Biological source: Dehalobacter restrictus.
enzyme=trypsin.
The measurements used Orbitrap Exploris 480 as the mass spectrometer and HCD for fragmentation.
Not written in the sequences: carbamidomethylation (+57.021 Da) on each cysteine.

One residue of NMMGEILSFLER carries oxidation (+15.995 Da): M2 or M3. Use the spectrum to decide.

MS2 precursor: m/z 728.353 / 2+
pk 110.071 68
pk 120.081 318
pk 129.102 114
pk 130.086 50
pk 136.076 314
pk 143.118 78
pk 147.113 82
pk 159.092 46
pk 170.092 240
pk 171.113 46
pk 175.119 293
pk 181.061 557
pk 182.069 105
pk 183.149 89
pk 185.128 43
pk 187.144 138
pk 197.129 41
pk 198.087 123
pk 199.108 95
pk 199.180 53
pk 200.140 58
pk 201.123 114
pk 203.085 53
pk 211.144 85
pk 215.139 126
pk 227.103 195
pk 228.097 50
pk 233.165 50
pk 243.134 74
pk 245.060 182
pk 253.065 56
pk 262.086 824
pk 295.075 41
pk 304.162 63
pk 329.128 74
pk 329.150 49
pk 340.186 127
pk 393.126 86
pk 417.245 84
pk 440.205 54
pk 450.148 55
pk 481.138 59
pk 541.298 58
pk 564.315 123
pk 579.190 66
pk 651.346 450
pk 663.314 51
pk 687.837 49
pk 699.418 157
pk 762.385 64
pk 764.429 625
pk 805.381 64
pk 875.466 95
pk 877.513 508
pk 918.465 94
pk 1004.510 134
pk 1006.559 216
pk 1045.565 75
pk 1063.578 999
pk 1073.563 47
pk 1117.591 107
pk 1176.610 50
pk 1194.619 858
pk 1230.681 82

Putting the modification on M2 matches b(2) at 262.086 and y(10) at 1194.619; putting it on M3 does not. The modification sits at M2, so the peptide is NM[+15.9949]MGEILSFLER.

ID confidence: firm, 99%
Marked peaks: 120.081: imm. F; 175.119: y(1); 198.087: b(2)-CH4SO; 201.123: int LS; 215.139: int EI-CO; 243.134: int EI; 245.060: b(2)-NH3; 262.086: b(2); 304.162: y(2); 329.128: b(3)-CH4SO; 393.126: b(3); 417.245: y(3); 450.148: b(4); 564.315: y(4); 579.190: b(5); 651.346: y(5); 764.429: y(6); 877.513: y(7); 1006.559: y(8); 1045.565: y(9)-H2O; 1063.578: y(9); 1176.610: y(10)-H2O; 1194.619: y(10)